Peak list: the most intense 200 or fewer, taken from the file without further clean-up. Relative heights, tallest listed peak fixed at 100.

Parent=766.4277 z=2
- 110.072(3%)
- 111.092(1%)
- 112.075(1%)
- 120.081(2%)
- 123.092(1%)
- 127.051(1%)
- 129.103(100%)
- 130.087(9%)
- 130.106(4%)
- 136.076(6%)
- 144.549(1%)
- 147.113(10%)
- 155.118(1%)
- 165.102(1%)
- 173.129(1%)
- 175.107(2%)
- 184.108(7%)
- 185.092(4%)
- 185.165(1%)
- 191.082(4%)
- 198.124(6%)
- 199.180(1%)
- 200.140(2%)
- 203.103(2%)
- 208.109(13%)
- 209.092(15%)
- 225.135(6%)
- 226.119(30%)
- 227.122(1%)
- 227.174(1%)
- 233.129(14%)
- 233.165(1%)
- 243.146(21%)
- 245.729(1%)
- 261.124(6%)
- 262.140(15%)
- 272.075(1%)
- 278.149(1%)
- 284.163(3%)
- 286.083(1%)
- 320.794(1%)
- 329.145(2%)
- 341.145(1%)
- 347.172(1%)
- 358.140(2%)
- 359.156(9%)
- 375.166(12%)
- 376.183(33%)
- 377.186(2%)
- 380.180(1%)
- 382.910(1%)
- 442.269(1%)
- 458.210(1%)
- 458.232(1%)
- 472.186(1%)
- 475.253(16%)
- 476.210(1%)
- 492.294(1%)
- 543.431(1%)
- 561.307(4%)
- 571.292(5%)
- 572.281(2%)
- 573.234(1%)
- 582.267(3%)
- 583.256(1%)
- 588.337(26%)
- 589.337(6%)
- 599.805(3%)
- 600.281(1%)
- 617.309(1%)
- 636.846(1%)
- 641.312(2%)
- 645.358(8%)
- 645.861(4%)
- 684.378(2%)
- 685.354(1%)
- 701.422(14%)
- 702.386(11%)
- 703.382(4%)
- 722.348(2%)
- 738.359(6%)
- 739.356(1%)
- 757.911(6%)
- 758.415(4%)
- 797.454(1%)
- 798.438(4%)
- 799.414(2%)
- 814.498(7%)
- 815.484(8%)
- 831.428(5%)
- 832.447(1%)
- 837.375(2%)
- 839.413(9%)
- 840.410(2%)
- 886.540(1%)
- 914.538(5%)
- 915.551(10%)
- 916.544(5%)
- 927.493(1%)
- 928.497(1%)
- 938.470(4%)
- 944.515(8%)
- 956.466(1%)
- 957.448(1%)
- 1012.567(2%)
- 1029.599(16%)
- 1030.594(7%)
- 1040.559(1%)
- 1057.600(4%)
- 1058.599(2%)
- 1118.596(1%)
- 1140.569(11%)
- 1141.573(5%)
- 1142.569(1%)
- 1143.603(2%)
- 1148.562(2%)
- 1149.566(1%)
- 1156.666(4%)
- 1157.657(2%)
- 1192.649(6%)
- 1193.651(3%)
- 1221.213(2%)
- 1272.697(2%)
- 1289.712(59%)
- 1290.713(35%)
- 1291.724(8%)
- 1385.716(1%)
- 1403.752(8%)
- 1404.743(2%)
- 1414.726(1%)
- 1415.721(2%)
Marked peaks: 147.113 [y1 +K]; 262.140 [y2 +D]; 376.183 [y3 +N]; 475.253 [y4 +V]; 588.337 [y5 +L]; 701.422 [y6 +I]; 814.498 [y7 +L]; 915.551 [y8 +T]; 1029.599 [y9 +N]; 1192.649 [y10 +Y]; 1289.712 [y11 +P]; 645.358 [y11^2]; 1403.752 [y12 +N]; 702.386 [y12^2]; 243.146 [b2 +KN]; 617.309 [b5 +PYN]; 831.428 [b7 +TL]; 944.515 [b8 +I]; 1057.600 [b9 +L]; 1156.666 [b10 +V]; 1385.716 [b12 +ND]; 129.103 [y1-H2O]; 130.087 [y1-NH3]; 359.156 [y3-NH3]; 458.232 [y4-NH3]; 1012.567 [y9-NH3]; 1272.697 [y11-NH3]; 636.846 [y11-NH3^2]; 225.135 [b2-H2O]; 226.119 [b2-NH3]; 600.281 [b5-NH3]; 927.493 [b8-NH3]; 1040.559 [b9-NH3]; 684.378 [b12-H2O^2]; 757.911 [p-NH3^2]; 199.180 [int LI-CO]; 227.174 [int LI]; 233.129 [int PY-CO]; 261.124 [int PY]; 329.145 [int VND]; 375.166 [int NPY]; 442.269 [int NTLI]; 136.076 [Imm-Y]; 130.106 [y1-H2O 13C]; 227.122 [b2-NH3 13C]; 377.186 [y3 13C]; 589.337 [y5 13C]; 645.861 [y11^2 13C]; 758.415 [p-NH3^2 13C]; 928.497 [b8-NH3 13C]; 1030.594 [y9 13C]; 1058.599 [b9 13C]; 1193.651 [y10 13C]; 1290.713 [y11 13C]; 1291.724 [y11 13C2]
Candidate: KNPYNTLILVNDK (secure, 99%)
Mods: none
Theoretical neutral mass: 1530.8406 Da
Intensity explained: 74%
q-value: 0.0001
Order not fixed by the main ion series: none

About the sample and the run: The peptides come from proteins digested with trypsin.